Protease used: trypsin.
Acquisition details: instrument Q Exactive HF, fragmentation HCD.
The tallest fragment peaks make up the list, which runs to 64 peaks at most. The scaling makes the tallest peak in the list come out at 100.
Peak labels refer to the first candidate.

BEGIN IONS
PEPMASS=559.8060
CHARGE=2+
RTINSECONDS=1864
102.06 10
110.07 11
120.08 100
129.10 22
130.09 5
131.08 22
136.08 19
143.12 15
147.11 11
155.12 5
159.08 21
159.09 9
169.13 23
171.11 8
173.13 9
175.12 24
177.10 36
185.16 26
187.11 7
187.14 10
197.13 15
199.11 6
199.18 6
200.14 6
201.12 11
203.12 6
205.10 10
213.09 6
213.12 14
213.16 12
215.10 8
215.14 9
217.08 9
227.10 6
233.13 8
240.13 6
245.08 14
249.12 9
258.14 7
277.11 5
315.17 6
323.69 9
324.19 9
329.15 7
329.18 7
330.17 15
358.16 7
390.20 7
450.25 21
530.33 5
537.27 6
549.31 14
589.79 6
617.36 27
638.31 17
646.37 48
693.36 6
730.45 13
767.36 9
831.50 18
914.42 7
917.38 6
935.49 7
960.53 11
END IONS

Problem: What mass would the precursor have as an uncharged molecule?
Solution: Applying (m/z − 1.00728) × 2 yields 1117.597 Da.

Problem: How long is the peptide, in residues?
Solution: The peptide is 10 residues long.

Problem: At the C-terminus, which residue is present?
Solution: Arginine, R.

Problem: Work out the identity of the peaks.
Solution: {"y1 +R": 175.12, "y4 +ELI": 530.33, "y5 +S": 617.36, "y6 +L": 730.45, "y7 +T": 831.50, "y8 +E": 960.53, "b2 +SA": 159.08, "a2": 131.08, "immonium E": 102.06}

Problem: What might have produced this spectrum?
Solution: SAETLSELIR (0.99)

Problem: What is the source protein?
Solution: Fatty acid synthase subunit beta (FAS1, P07149), residues 191 to 200.

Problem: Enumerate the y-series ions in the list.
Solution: y1, y4, y5, y6, y7 and y8.

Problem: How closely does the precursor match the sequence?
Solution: Calculation gives m/z 559.8062, hence an error of -0.4 ppm.